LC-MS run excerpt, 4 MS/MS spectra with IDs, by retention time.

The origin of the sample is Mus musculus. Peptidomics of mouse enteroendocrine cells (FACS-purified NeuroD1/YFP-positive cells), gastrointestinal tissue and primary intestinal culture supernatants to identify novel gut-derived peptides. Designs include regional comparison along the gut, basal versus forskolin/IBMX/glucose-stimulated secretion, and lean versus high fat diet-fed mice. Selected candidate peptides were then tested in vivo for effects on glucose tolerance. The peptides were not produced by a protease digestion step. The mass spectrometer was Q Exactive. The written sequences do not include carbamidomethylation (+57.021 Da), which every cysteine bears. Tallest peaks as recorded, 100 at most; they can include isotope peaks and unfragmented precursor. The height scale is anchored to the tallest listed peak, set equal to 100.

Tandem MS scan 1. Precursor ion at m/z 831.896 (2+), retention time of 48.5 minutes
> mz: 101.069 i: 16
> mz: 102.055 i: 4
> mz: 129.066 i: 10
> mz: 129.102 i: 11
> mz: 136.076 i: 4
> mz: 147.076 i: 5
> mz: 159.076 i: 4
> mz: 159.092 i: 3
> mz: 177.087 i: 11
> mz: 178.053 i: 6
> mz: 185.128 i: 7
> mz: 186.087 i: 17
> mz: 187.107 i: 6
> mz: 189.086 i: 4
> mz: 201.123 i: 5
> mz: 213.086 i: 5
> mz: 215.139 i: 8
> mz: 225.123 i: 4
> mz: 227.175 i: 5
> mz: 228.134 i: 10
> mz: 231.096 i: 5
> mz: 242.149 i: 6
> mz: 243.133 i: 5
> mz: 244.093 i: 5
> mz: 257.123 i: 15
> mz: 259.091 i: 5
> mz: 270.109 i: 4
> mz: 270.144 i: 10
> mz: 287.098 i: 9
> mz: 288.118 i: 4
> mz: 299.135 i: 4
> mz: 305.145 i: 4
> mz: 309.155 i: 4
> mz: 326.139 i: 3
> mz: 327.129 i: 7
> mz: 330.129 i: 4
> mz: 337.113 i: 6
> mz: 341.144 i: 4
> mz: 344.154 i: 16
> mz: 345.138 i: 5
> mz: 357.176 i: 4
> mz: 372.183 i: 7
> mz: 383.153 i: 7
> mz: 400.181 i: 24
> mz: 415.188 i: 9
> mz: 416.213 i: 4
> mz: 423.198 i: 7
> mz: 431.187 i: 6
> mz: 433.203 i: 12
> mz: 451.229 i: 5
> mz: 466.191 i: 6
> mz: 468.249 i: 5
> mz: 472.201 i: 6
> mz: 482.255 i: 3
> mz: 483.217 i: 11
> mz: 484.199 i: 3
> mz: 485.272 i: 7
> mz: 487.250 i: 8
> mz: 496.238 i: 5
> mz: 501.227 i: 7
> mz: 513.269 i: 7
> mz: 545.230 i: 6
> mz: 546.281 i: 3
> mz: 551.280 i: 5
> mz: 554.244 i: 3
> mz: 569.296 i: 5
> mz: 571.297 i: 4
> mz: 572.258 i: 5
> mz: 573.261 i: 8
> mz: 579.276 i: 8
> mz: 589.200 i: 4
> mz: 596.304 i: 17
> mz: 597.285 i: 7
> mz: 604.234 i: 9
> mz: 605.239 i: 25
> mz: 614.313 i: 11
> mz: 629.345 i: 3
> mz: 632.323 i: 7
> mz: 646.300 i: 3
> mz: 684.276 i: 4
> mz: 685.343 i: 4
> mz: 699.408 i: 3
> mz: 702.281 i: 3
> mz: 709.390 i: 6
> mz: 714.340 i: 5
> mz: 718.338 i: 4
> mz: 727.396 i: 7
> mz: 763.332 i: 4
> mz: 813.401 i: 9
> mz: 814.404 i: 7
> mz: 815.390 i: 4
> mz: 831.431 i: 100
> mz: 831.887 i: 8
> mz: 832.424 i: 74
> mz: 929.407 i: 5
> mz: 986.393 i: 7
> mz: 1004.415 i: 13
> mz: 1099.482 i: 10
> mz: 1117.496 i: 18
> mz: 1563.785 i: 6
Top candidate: TSVQTEDDQLIAGQSA (confidence 99%)
Fragment ions: 102.06 [imm(E)] | 159.08 [y2-H2O+] | 177.09 [y2+] | 189.09 [b2+] | 242.15 [internal IAG] | 257.12 [internal AGQ] | 270.14 [b3-H2O+] | 288.12 [y3-NH3+] | 305.15 [y3+] | 344.15 [y4-H2O+] | 345.14 [y4-NH3+] | 357.18 [internal DQL] | 415.19 [y5-H2O+] | 416.21 [b4+] | 433.20 [y5+] | 472.20 [internal DDQL] | 646.30 [b6+] | 1004.42 [b9+] | 1099.48 [b10-H2O+] | 1117.50 [b10+]

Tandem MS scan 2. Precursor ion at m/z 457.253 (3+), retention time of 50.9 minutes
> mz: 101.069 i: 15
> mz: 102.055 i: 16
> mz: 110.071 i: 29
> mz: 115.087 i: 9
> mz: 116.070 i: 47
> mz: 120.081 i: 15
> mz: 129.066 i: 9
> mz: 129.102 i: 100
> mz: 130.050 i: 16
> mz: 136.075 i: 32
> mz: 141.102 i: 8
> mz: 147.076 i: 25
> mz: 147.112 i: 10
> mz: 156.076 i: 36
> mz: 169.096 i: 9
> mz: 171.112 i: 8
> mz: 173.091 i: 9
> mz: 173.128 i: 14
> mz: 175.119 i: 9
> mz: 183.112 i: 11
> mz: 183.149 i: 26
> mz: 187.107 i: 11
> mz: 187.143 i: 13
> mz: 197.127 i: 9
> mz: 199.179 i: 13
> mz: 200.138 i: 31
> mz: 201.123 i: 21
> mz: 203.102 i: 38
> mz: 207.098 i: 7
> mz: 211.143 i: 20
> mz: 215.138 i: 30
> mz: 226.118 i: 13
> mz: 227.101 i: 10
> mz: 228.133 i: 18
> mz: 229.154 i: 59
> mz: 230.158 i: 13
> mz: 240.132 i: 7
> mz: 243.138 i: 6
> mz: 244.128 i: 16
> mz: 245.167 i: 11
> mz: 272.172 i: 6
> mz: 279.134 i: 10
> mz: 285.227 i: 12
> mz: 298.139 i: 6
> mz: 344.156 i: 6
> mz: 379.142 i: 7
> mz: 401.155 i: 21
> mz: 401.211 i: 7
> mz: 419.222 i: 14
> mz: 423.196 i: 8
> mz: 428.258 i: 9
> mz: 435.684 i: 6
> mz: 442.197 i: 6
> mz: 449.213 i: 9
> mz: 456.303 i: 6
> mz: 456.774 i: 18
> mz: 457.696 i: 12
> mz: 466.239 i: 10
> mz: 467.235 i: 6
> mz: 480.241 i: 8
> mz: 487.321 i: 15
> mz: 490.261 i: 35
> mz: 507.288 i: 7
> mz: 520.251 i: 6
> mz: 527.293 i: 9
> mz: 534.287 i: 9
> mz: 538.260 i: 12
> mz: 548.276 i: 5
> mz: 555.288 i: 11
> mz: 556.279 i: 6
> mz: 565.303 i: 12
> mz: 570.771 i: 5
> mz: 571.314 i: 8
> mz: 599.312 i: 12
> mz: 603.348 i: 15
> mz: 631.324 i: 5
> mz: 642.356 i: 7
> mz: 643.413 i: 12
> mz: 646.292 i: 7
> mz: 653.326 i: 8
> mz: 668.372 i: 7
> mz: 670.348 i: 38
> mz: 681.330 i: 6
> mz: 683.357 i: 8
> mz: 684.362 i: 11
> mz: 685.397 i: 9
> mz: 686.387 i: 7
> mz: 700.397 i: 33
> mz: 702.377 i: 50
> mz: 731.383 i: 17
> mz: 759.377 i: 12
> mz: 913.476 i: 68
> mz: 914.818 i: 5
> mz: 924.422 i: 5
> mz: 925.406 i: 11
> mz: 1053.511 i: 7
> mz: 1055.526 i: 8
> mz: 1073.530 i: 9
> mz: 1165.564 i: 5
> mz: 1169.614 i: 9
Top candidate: KLDQGGAPLAGTNK (confidence 90%)
Fragment ions: 101.07 [imm(Q)] | 129.10 [y1-H2O+] | 147.11 [y1+] | 173.09 [y3-NH3++] | 243.14 [b4++] | 244.13 [y2-NH3+] | 401.21 [y4-H2O+] | 419.22 [y4+] | 490.26 [y5+] | 571.31 [a6+] | 599.31 [b6+] | 603.35 [y6+] | 642.36 [a7+] | 653.33 [b7-NH3+] | 670.35 [b7+] | 700.40 [y7+]

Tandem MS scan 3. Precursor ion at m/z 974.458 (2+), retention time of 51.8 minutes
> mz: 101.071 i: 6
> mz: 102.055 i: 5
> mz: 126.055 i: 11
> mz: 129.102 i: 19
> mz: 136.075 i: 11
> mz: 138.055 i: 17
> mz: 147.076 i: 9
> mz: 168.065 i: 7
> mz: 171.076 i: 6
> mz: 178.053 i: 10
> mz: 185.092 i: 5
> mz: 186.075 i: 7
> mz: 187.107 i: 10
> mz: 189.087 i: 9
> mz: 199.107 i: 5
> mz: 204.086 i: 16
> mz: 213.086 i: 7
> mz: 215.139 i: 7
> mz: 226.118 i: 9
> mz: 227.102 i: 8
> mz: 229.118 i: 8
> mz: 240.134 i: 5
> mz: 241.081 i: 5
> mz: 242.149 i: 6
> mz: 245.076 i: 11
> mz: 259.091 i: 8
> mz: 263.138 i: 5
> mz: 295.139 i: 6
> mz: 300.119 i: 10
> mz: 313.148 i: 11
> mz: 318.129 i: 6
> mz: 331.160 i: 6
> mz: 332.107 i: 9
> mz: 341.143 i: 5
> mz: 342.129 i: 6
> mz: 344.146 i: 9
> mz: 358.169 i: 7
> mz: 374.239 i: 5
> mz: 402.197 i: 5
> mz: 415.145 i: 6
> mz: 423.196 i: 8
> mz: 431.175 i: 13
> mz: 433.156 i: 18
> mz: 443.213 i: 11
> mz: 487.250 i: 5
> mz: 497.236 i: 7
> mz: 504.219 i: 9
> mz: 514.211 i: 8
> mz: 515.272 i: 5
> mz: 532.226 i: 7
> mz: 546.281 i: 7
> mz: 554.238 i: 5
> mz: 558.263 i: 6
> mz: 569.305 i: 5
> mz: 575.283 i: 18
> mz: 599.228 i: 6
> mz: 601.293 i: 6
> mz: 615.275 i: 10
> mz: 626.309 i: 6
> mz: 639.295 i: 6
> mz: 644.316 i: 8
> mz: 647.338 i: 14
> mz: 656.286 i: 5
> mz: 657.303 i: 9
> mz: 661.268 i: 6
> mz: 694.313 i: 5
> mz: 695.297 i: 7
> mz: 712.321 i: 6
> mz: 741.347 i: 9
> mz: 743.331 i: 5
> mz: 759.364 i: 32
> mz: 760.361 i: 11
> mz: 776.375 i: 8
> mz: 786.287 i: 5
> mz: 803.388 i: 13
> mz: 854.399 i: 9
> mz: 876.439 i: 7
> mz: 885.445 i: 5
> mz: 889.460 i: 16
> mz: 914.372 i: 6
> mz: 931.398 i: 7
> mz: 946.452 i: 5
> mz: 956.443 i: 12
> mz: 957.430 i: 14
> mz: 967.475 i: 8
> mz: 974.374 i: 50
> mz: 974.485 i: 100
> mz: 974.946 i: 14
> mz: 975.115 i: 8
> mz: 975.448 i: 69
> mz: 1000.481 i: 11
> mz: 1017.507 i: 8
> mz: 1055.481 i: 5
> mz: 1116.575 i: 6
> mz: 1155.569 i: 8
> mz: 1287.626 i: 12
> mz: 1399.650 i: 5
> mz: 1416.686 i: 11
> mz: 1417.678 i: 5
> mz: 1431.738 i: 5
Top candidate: TSEDVEGNVQLETGDKIN (confidence 99%)
Fragment ions: 101.07 [imm(Q)] | 102.06 [imm(E)] | 171.08 [b2-H2O+] | 189.09 [b2+] | 229.12 [y2-NH3+] | 300.12 [b3-H2O+] | 318.13 [b3+] | 332.11 [internal SED] | 344.15 [internal EDV] | 374.24 [y3+] | 402.20 [internal TGDK] | 415.15 [b4-H2O+] | 431.18 [internal SEDV] | 433.16 [b4+] | 514.21 [b5-H2O+] | 532.23 [b5+] | 546.28 [y5+] | 647.34 [y6+] | 661.27 [b6+] | 759.36 [y7-NH3+] | 760.36 [y7-NH3+ isotope] | 776.38 [y7+] | 889.46 [y8+] | 914.37 [b9-NH3+] | 931.40 [b9+] | 1000.48 [y9-NH3+] | 1017.51 [y9+] | 1116.58 [y10+] | 1399.65 [y13-NH3+] | 1416.69 [y13+] | 1417.68 [y13+ isotope]

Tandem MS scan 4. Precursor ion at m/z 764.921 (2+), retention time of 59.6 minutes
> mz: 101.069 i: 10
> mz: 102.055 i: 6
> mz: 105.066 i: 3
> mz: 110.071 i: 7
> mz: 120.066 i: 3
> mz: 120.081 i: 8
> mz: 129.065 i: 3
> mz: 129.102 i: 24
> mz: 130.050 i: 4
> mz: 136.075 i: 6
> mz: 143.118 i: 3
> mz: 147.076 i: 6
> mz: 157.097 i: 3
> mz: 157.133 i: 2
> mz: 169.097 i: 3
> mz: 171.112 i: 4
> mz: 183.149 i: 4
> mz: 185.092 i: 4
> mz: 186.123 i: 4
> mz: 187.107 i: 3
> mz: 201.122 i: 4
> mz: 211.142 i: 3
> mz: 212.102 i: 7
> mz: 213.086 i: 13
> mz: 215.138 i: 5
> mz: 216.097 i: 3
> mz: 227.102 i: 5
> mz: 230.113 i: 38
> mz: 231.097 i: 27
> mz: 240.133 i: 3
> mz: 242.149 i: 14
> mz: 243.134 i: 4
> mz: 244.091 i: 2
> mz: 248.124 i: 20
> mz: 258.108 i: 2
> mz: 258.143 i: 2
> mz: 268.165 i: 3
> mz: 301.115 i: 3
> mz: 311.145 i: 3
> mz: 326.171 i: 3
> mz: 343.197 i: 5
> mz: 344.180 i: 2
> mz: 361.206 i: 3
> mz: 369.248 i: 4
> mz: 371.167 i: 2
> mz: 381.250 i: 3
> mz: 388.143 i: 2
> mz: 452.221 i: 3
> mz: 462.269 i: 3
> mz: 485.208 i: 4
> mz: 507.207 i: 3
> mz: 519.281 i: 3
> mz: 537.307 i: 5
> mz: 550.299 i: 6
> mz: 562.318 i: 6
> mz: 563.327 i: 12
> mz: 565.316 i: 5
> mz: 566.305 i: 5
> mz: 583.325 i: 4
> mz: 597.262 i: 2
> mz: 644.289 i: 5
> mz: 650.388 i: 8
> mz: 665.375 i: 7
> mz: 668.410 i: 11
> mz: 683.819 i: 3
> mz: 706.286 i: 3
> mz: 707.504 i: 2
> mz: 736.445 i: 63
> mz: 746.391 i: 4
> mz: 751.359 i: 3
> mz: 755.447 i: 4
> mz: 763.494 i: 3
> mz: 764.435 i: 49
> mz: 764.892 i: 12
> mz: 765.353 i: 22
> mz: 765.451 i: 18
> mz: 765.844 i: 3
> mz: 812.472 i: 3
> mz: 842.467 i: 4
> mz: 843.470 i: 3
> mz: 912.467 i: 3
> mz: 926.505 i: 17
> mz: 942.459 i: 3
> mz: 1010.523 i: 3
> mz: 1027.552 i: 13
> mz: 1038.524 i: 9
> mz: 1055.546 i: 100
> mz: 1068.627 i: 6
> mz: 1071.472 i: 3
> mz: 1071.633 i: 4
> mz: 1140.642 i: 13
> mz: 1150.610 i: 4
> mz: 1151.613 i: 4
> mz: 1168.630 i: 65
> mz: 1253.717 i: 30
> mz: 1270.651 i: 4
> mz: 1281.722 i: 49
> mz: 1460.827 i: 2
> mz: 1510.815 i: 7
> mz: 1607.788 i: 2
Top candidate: IAVREVSGNELIQT (confidence 99%)
Fragment ions: 102.06 [y1-H2O+] | 120.07 [y1+] | 143.12 [internal AV-CO] | 157.13 [a2+] | 169.10 [internal VS-H2O] | 171.11 [internal AV] | 187.11 [internal VS] | 215.14 [internal EL-CO] | 216.10 [internal NE-CO] | 230.11 [y2-H2O+] | 231.10 [y2-NH3+] | 242.15 [internal IQ] | 243.13 [internal EL] | 244.09 [internal NE] | 248.12 [y2+] | 301.12 [internal GNE] | 343.20 [y3-H2O+] | 344.18 [y3-NH3+] | 361.21 [y3+] | 388.14 [internal SGNE] | 668.41 [b6+] | 755.45 [b7+] | 812.47 [b8+] | 926.51 [b9+] | 1027.55 [a10+] | 1038.52 [b10-NH3+] | 1055.55 [b10+] | 1140.64 [a11+] | 1150.61 [b11-H2O+] | 1151.61 [b11-H2O+ isotope] | 1168.63 [b11+] | 1253.72 [a12+] | 1281.72 [b12+]